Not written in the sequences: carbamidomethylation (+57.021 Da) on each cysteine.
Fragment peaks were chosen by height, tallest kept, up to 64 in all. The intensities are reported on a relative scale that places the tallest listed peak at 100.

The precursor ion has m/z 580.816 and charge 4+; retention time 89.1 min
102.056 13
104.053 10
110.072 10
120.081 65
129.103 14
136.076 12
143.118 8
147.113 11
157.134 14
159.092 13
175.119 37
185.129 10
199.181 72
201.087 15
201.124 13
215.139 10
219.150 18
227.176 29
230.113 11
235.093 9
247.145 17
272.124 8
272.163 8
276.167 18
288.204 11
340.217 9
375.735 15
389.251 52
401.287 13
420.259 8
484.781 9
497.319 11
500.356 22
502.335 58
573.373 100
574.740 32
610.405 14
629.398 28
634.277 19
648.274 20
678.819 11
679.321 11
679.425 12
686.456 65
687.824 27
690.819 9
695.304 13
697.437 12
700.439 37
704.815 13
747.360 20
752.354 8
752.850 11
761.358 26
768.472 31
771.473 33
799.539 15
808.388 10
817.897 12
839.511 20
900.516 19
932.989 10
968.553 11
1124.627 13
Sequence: LLTQDNVHSHNDFLLAILTR
Match confidence: secure
Calculated mass: 2319.2335 Da | Intensity explained: 52% | Cleavages seen: 10 of 19 | Source protein: Transcriptional adapter 1 (TADA1, Q96BN2) | Protein positions: 50-69 | Precursor neutral mass: 2319.235 Da | Residues whose order the peaks leave open: T3-Q4, D5-D12
Ion assignments: y5 (573.373) | a2 (199.181) | y6 (686.456) | imm. F (120.081) | y4 (502.335) | y3 (389.251) | y1 (175.119) | b2 (227.176) | b12^2+ (687.824) | b13^2+ (761.358) | y2 (276.167) | y7 (799.539) | internal-LA-CO (157.134) | b14^2+ (817.897) | internal-TQ (230.113) | b12-H2O^2+ M+1 (679.321) | b13-NH3^2+ (752.850) | b12-H2O^2+ (678.819) | internal-LT (215.139) | y16^2+ (932.989) | internal-LA (185.129) | imm. H (110.072) | b13-H2O^2+ (752.354)

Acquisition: The sample was sourced from Homo sapiens. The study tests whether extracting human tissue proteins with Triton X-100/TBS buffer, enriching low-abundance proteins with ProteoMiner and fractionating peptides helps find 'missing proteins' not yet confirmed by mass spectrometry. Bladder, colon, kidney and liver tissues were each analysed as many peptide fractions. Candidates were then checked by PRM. Sample details: material: kidney tissue; method: LC-MS/MS, Q Exactive HF. Proteins were proteolysed with trypsin. Dissociation method: HCD.